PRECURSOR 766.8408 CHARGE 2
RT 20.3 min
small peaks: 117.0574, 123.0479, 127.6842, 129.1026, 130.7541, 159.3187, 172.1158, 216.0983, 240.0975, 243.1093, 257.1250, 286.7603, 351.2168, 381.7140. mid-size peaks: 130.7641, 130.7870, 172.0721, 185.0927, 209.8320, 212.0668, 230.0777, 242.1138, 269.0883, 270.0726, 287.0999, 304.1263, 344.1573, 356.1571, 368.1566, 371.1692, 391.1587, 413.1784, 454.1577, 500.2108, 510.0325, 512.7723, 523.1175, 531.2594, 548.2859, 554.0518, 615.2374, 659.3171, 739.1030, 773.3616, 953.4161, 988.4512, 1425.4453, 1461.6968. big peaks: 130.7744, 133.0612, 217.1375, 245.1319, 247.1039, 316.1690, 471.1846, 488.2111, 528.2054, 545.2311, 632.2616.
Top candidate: MLASQQNQSGPSGNN
Est. probability: 0.99
Mods: none | Formula: C59H97N21O25S | Calculated mass: 1531.6685 Da | Mass error: -1.0 ppm | Share of listed intensity explained: 71% | Source protein: TAR DNA-binding protein 43 (TARDBP, Q13148) | Location: 339-353 | Protein's organism: Homo sapiens
Peaks accounted for:
133.0612 y1
172.0721 int. GN
185.0927 int. PS
216.0983 int. SQ
217.1375 a2
230.0777 y2-NH3
242.1138 int. SGP
243.1093 int. QN
245.1319 b2
247.1039 y2
257.1250 int. QQ
287.0999 y3-NH3
304.1263 y3
316.1690 b3
344.1573 int. SQQ
356.1571 int. PSGN
371.1692 int. QQN
391.1587 y4
471.1846 y5-NH3
488.2111 y5
528.2054 y6-NH3
531.2594 b5
545.2311 y6
615.2374 y7-NH3
632.2616 y7
659.3171 b6
773.3616 b7
988.4512 b9

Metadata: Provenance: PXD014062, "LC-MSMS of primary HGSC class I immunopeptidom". Source organism: Homo sapiens. Survey of the MHC class I immunopeptidome of primary high-grade serous ovarian cancer tumors to find tumor-specific antigens, including those from non-exonic and aberrantly expressed sequences. Each tumor was analysed separately, with some tumors injected twice; there are no treatment or control groups. Sample details: material: ovarian tumor tissue; clinical group: high-grade serous ovarian carcinoma; extract: MHC class I immunoprecipitated peptides (W6/32). Digestion enzyme: none used. Recorded on Q Exactive HF.